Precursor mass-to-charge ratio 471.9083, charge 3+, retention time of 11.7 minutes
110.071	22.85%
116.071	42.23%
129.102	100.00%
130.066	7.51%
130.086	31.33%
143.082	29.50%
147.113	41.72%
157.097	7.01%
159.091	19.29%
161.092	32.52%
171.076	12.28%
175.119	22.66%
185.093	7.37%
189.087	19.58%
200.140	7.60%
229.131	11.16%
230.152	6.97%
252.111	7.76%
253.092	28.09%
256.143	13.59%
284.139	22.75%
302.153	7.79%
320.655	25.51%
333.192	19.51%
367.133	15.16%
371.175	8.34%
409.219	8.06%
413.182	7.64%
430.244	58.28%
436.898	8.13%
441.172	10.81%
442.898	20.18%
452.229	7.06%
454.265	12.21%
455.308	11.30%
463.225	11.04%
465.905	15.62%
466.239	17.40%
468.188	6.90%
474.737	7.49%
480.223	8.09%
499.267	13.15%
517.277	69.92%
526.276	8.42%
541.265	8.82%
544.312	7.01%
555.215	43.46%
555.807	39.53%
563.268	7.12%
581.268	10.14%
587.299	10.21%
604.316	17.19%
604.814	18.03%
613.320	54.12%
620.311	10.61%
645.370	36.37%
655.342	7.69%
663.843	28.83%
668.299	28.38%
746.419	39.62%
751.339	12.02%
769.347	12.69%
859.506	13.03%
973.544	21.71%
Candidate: STDHNITKSPWK (99%)
Molecular formula: C62H96N18O20; Mass error: -1.2 ppm; Explained intensity: 77%; Bonds covered: 11 of 11; Source protein: alpha-L-fucosidase (Amuc_0392, B2UNB9); Protein positions: 127-138; Species: Akkermansia muciniphila
Annotated peaks: 147.113 (y1 +K), 333.192 (y2 +W), 430.244 (y3 +P), 517.277 (y4 +S), 645.370 (y5 +K), 746.419 (y6 +T), 859.506 (y7 +I), 973.544 (y8 +N), 555.807 (y9 2+ +H), 613.320 (y10 2+ +D), 663.843 (y11 2+ +T), 442.898 (y11 3+), 189.087 (b2 +ST), 441.172 (b4 +DH), 555.215 (b5 +N), 668.299 (b6 +I), 769.347 (b7 +T), 541.265 (b10 2+ +KSP), 129.102 (y1-H2O), 130.086 (y1-NH3), 499.267 (y4-H2O), 604.316 (y10-H2O 2+), 171.076 (b2-H2O), 751.339 (b7-H2O), 161.092 (a2), 465.905 (precursor-H2O 3+), 157.097 (internal-SP-CO), 185.093 (internal-SP), 230.152 (internal-TK), 252.111 (internal-HN), 253.092 (internal-DH), 256.143 (internal-PW-CO), 284.139 (internal-PW), 367.133 (internal-DHN), 466.239 (internal-HNIT), 480.223 (internal-DHNI), 110.071 (H immonium), 159.091 (W immonium), 604.814 (y10-H2O 2+ isotope)

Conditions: Biological source: Akkermansia muciniphila ATCC BAA-835. Digestion of the proteins employed trypsin. Data were collected with HCD fragmentation on Orbitrap Exploris 480.